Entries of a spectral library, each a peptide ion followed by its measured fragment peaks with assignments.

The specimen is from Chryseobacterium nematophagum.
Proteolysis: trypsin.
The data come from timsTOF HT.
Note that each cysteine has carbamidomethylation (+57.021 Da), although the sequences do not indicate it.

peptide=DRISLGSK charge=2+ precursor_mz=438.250
273.153 2 y3-H2O+
291.166 4 y3+
370.177 3
371.741 3
372.151 3
379.736 2
385.219 3 b3+
385.230 2
389.149 2
404.245 2 y4+
411.214 2
411.643 2
420.237 2
420.739 4
425.195 2
429.245 2 precursor-H2O++
444.259 3 a4+
454.224 6
458.202 2
470.192 2
472.248 13 b4+
474.719 2
482.732 10
486.192 3
486.207 4
487.203 2
491.285 4 y5+
527.328 4
532.764 2
557.329 3
557.339 16 a5+
568.361 3
570.365 2
575.336 2
576.344 3
583.384 2
585.332 16 b5+
598.356 2
599.282 5
604.348 3
604.369 5 y6+
614.357 12 a6+
614.366 7
642.355 44 b6+
660.384 2
683.370 4
684.378 4
701.395 24 a7+
709.349 2
711.378 11 b7-H2O+
711.398 6
712.369 4 b7-NH3+
729.379 6
729.392 31 b7+
737.348 7
746.402 17
746.444 4
748.392 3
754.432 2
760.471 7 y7+
857.495 4
858.462 9
868.405 4
875.497 100 precursor+
Assignment confidence: 0.99

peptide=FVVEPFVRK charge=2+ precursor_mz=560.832
201.125 1
219.147 2 a2+
229.116 1
247.142 5 b2+
323.702 3 y5++
328.165 1
346.209 2 b3+
346.216 2
379.228 2 y6-H2O++
385.260 3 y3-NH3+
388.229 1 y6++
422.265 1
425.267 1
437.765 3 y7++
458.277 1
475.254 2 b4+
475.265 2
487.291 1 y8++
500.299 2 PFVR internal
518.311 13
518.327 1
519.327 2
543.813 1
549.352 4 y4+
550.346 2
583.349 1
604.382 2
628.333 5
628.406 1
629.377 6 y5-NH3+
630.362 2
646.404 100 y5+
647.347 4
647.356 3
647.379 1
687.859 1
728.396 1
729.417 2
746.422 9
757.436 4 y6-H2O+
758.411 2 y6-NH3+
775.447 40 y6+
775.467 2
827.508 1
855.478 1
874.492 3
874.516 64 y7+
876.506 1
973.584 3 y8+
974.601 3
1119.649 6
Assignment confidence: 0.99